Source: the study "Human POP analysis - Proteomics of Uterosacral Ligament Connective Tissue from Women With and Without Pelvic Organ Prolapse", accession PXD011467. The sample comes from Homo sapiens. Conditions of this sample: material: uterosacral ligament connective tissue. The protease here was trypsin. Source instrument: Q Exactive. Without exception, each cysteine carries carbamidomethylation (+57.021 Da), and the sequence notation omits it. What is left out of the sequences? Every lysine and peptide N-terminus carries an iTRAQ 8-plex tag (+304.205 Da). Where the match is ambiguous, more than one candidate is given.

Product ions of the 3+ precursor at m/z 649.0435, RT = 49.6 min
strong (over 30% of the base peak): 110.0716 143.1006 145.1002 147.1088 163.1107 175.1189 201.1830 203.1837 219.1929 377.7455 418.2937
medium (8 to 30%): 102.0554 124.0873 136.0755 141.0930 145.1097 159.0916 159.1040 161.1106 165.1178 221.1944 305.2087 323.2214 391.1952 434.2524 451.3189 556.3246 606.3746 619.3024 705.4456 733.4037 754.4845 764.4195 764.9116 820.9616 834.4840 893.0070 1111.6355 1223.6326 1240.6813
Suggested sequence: ISTVELEDFKR - almost certain
Mods: only the fixed ones; Molecular formula: C73[13C]14H145N21[15N]2O26; Theoretical neutral mass: 1944.1142 Da; Mass error: -2.8 ppm; Matched intensity: 29%; Bonds covered: 6 of 10; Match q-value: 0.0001; Species: Homo sapiens; Neutral mass: 1944.109 Da; Order taken from the database: S2-T3, L6-D8, F9-K10
What each peak is: 102.0554 is Imm-E; 175.1189 is y1; 377.7455 is y3^2+; 418.2937 is b1; 556.3246 is y6^2+; 606.3746 is b3; 705.4456 is b4; 754.4845 is y3; 764.4195 is y10^2+; 834.4840 is b5; 1111.6355 is y6; 1240.6813 is y7